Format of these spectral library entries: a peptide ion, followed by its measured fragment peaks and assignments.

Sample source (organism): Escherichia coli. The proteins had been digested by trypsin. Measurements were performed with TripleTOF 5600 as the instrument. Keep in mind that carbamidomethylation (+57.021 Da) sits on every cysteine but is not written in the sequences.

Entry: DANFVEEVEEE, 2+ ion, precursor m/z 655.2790
102.051 36
148.055 45
241.084 50
259.087 100
259.102 27
277.101 59 y2
301.115 63 b3
340.153 27
358.158 32
370.125 18
387.207 23
388.135 45 y3-H2O
406.144 59 y3
415.194 18
420.180 36
448.180 68 b4
448.200 23
460.221 24
487.212 23 y4-H2O
502.233 18
505.216 41 y4
530.306 24
532.201 19
547.254 63 b5
613.263 24
667.331 19
673.309 19
676.289 24 b6
763.309 45 y6
787.345 24
805.311 23
805.341 32 b7
805.364 41
862.376 33 y7
887.382 41 b8-NH3
904.411 33 b8
904.442 28
1033.470 36
1105.509 19
1162.514 27
Estimated confidence: 0.99